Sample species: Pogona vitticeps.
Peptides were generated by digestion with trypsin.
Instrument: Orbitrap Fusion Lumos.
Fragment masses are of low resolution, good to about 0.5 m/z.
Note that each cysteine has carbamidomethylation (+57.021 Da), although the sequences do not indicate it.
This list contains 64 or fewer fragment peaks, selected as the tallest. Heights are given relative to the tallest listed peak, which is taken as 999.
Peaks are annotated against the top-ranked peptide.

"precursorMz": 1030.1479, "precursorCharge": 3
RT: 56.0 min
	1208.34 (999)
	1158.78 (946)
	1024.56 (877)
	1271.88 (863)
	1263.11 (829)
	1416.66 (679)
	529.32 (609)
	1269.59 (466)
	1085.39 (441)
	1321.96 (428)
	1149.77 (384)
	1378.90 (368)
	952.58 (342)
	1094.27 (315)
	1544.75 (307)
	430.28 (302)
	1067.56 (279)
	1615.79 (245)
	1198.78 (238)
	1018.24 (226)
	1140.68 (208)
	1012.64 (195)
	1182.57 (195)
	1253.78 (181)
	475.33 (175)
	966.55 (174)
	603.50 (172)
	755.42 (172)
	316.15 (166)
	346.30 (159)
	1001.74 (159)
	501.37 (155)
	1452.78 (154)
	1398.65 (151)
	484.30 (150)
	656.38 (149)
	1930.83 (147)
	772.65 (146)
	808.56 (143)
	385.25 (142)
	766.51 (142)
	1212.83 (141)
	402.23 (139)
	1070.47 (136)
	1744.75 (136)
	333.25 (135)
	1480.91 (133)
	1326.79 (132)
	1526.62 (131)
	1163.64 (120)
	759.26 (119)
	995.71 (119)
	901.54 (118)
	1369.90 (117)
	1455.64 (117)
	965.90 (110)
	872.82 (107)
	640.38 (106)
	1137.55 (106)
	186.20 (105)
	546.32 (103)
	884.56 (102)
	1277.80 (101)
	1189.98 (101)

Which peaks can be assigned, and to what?
mz,ion
346.30,y4
475.33,y5
603.50,y6
766.51,y7
952.58,y8
1067.56,y9
1182.57,y10
1269.59,y11
1416.66,y12
1615.79,y14
808.56,y14++
1744.75,y15
872.82,y15++
1930.83,y17
965.90,y17++
1001.74,y18++
1094.27,y20++
1158.78,y21++
1208.34,y22++
1271.88,y23++
1321.96,y24++
1378.90,y25++
1480.91,y27++
186.20,b2
333.25,b3
546.32,b5
1149.77,y21-H2O++
1263.11,y23-H2O++
1369.90,y25-H2O++
316.15,b3-NH3
430.28,b4-NH3
529.32,b5-NH3
656.38,b6-H2O
755.42,b7-H2O
1070.47,b10-NH3
1455.64,b14-H2O
901.54,b17-H2O++
1398.65,y12-H2O or b25-H2O++
1544.75,y13 or b15
1024.56,precursor-H2O+++

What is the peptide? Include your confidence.
QGFNVQVEQGAGEEAKFSDDWYKEAGAK, confident, 99%

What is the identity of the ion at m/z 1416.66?
Assignment for m/z 1416.66: y12, i.e. the last 12 residues (FSDDWYKEAGAK), charge 1+.

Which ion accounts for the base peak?
m/z 1208.34 is assigned as y22++, that is, the last 22 residues (VEQGAGEEAKFSDDWYKEAGAK), charge 2+.

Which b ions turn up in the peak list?
b2, b3 and b5.